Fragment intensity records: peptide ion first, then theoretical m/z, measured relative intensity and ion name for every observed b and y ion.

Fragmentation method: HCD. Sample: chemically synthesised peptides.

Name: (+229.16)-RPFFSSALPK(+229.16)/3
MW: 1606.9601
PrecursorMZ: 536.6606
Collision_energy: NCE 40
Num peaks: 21
193.639 2 b(1)^2
237.168 18 y(2)^2
315.700 1 b(3)^2
376.276 32 y(1)
386.271 8 b(1)
389.234 2 b(4)^2
432.750 6 b(5)^2
473.328 100 y(2)
476.266 21 b(6)^2
511.785 18 b(7)^2
568.327 5 b(8)^2
586.413 5 y(3)
630.393 1 b(3)
657.450 2 y(4)
744.482 2 y(5)
777.461 1 b(4)
831.514 2 y(6)
864.493 2 b(5)
951.525 9 b(6)
1022.562 14 b(7)
1135.646 5 b(8)

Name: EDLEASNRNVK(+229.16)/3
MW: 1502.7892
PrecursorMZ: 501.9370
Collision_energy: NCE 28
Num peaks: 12
245.077 18 b(2)
358.161 5 b(3)
373.248 2 y(4)^2
376.276 20 y(1)
430.269 9 y(5)^2
473.785 53 y(6)^2
475.344 3 y(2)
509.304 100 y(7)^2
573.825 58 y(8)^2
589.387 2 y(3)
630.367 27 y(9)^2
687.881 6 y(10)^2

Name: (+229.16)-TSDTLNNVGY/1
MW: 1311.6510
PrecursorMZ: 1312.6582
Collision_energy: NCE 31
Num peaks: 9
331.218 12 b(1)
418.250 7 b(2)
533.277 68 b(3)
634.325 37 b(4)
747.409 34 b(5)
861.452 48 b(6)
975.494 100 b(7)
1074.563 43 b(8)
1131.584 14 b(9)

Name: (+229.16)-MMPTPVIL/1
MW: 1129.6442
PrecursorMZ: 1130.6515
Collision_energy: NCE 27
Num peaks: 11
245.186 4 y(2)
361.211 25 b(1)
441.307 19 y(4)
492.251 100 b(2)
542.355 2 y(5)
589.304 7 b(3)
639.408 25 y(6)
690.352 87 b(4)
770.448 18 y(7)
886.473 56 b(6)
999.557 75 b(7)

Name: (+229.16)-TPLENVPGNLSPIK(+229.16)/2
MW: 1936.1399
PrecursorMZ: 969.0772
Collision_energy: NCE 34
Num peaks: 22
331.218 100 b(1)
376.276 60 y(1)
489.360 2 y(2)
527.827 4 y(8)^2
541.355 11 b(3)
577.361 1 y(9)^2
586.413 73 y(3)
670.397 20 b(4)
673.445 27 y(4)
784.440 35 b(5)
786.529 7 y(5)
803.972 7 y(13)^2
883.509 44 b(6)
900.572 3 y(6)
957.593 4 y(7)
1054.646 63 y(8)
1151.626 3 b(9)
1153.714 4 y(9)
1264.710 3 b(10)
1267.757 4 y(10)
1351.742 3 b(11)
1606.937 1 y(13)

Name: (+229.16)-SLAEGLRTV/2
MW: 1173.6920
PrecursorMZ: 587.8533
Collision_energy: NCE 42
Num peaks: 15
118.086 10 y(1)
219.134 40 y(2)
317.202 76 b(1)
375.235 11 y(3)
430.286 61 b(2)
478.790 38 b(7)^2
501.323 75 b(3)
529.314 13 b(8)^2
545.341 61 y(5)
630.366 63 b(4)
674.383 8 y(6)
687.387 100 b(5)
745.420 19 y(7)
800.472 26 b(6)
858.504 13 y(8)

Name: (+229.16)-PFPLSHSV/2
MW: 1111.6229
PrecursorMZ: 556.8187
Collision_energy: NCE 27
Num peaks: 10
205.118 9 y(2)
342.177 14 y(3)
429.209 7 y(4)
454.763 53 b(6)^2
474.291 11 b(2)
498.279 100 b(7)^2
639.346 4 y(6)
684.428 14 b(4)
771.460 41 b(5)
908.519 5 b(6)

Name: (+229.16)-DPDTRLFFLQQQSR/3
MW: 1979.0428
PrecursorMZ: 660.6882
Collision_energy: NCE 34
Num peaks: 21
175.119 4 y(1)
262.151 1 y(2)
345.197 22 b(1)
390.210 1 y(3)
407.716 4 b(5)^2
442.250 1 b(2)
518.268 2 y(4)
537.793 1 b(7)^2
557.277 56 b(3)
611.327 3 b(8)^2
646.327 6 y(5)
667.869 3 b(9)^2
712.394 100 y(11)^2
731.898 3 b(10)^2
759.411 3 y(6)
795.927 2 b(11)^2
818.434 17 y(13)^2
859.957 1 b(12)^2
906.479 4 y(7)
1053.548 2 y(8)
1166.632 2 y(9)

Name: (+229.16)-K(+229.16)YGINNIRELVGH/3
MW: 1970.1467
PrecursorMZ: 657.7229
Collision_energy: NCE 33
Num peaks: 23
156.077 100 y(1)
213.098 43 y(2)
294.218 11 b(1)^2
312.167 6 y(3)
375.749 6 b(2)^2
404.260 13 b(3)^2
425.251 2 y(4)
460.802 9 b(4)^2
517.824 8 b(5)^2
574.845 15 b(6)^2
587.428 4 b(1)
631.387 10 b(7)^2
709.438 6 b(8)^2
710.394 5 y(6)
773.959 10 b(9)^2
823.478 3 y(7)
830.501 21 b(10)^2
880.035 22 b(11)^2
908.546 73 b(12)^2
937.521 2 y(8)
1051.564 6 y(9)
1221.670 3 y(11)
1384.733 2 y(12)